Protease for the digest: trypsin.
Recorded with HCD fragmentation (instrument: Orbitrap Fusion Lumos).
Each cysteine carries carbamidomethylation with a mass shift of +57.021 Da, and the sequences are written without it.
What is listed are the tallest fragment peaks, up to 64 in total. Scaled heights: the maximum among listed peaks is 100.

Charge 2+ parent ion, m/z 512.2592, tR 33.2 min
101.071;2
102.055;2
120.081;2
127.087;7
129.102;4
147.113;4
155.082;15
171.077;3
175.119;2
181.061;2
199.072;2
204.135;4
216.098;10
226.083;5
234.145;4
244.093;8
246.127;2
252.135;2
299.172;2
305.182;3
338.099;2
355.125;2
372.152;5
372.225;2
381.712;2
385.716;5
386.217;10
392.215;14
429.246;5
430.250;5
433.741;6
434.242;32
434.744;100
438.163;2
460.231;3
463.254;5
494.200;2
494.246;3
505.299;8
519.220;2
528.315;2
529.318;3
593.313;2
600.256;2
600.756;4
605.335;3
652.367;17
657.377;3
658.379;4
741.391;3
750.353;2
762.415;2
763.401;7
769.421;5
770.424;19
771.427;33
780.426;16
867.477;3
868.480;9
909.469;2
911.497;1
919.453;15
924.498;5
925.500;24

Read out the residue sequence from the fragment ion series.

Given a precursor m/z of 512.2592 and a charge of 2+, the neutral mass equals 1022.504 Da.

y series, C-terminal residue first, counted from water plus a proton (19.018):
y1 147.113: +128.095 = K
y2 234.145: +87.032 = S
y3 305.182: +71.037 = A
y4 392.215: +87.033 = S
y5 505.299: +113.084 = L/I
y6 652.367: +147.068 = F
y7 780.426: +128.059 = Q
y8 909.469: +129.043 = E
From the final y ion to the full peptide (MH+): 114.04 = N

The b ladder begins at 1.007 (a proton) and is read from the N-terminus:
b2 244.093: +243.086 = a mass that would fit D + Q, or E + N, or G + W
b3 372.152: +128.059 = Q
b4 519.220: +147.068 = F

The matched peptide is NEQFISASK, calculated mass 1022.503 Da. Note that the steps do not separate L from I.

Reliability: confident
Matched peaks: y1 147.113, y2 234.145, y3 305.182, y4 392.215, y5 505.299, y6 652.367, y7 780.426, y8 909.469, b2 244.093, b3 372.152, b4 519.220, y1-H2O 129.102, y7-H2O 762.415, y7-NH3 763.401, y7-H2O++ 381.712, b2-H2O 226.083, b3-NH3 355.125, a2 216.098, Imm-Q 101.071, Imm-E 102.055, Imm-F 120.081